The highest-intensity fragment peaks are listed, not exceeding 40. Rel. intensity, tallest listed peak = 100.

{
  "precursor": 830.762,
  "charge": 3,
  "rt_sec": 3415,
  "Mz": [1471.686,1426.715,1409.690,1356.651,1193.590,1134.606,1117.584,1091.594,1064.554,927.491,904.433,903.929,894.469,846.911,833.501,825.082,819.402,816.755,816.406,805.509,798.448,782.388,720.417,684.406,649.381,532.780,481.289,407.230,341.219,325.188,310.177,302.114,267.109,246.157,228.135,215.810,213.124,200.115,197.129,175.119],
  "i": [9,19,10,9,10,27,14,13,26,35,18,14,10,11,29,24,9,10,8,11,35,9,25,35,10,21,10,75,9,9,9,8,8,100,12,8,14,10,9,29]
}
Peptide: [Carbamyl]-RIPAPAAIWDYEHENPLLDAR
Chance of being right: 0.80
Alternative assignments: -
Matched peaks: 246.157 y2, 927.491 y8, 798.448 y7, 684.406 y6, 833.501 b8, 175.119 y1, 1134.606 b10, 1064.554 y9, 720.417 b7, 825.082 precursor-NH3+++, 532.780 y9++, 1426.715 b12, 904.433 b15++ isotope, 903.929 b15++, 1117.584 b10-NH3, 846.911 b14++, 805.509 a8, 1409.690 b12-NH3, 649.381 b6, 1193.590 y10, 200.115 b1, 481.289 b4, 325.188 internal NPL, 782.388 b13++, 1471.686 y12, 1356.651 y11, 302.114 internal WD, 267.109 internal EH

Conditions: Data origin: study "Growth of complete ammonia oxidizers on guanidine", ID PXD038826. The sample originates from Candidatus Nitrospira inopinata. Enzyme: trypsin. Setup: Q Exactive HF, HCD.